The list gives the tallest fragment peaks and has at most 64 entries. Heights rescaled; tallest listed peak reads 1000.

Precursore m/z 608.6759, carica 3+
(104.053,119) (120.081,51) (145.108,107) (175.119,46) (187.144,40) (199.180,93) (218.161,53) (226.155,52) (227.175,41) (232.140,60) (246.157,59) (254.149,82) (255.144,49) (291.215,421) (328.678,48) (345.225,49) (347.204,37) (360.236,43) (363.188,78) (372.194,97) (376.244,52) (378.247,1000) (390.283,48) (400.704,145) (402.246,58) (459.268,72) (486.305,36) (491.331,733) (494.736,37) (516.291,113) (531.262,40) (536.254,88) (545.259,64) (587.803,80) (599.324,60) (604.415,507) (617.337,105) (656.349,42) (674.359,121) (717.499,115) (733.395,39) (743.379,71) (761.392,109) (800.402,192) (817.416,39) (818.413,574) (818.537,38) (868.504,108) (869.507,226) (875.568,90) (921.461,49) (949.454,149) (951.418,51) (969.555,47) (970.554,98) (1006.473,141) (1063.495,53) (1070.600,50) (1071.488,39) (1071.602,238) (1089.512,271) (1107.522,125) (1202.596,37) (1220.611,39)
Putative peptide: [+144.1021]-SLGGGTGSGMGTLLISK[+144.1021], confident
PTMs: an iTRAQ 4-plex tag on the N-terminus and an iTRAQ 4-plex tag on K17 | Theoretical neutral mass: 1823.0066 Da | Precursor error: -0.4 ppm | Cleavages seen: 16 of 16
Identified fragments: 104.05 (immonium M); 145.11 (whole tag); 199.18 (int(LL-CO)); 227.18 (int(LL)); 232.14 (b1); 291.22 (y1); 345.23 (b2); 360.24 (y2-H2O); 378.25 (y2); 402.25 (b3); 459.27 (b4); 491.33 (y3); 516.29 (b5); 599.32 (b6-H2O); 604.42 (y4); 617.34 (b6); 656.35 (b7-H2O); 674.36 (b7); 717.50 (y5); 733.40 (a8); 743.38 (b8-H2O); 761.39 (b8); 800.40 (b9-H2O); 818.41 (b9); 875.57 (y7); 921.46 (a10); 949.45 (b10); 1006.47 (b11); 1089.51 (b12-H2O); 1107.52 (b12); 1202.60 (b13-H2O); 1220.61 (b13)

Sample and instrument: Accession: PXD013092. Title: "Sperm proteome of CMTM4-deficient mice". The biological material was derived from Mus musculus. Recorded for this sample: material: sperm; itraq mix: Cmtm4 knockout and wild type. Peptides were produced with trypsin as the protease. The mass spectrometer was Q Exactive.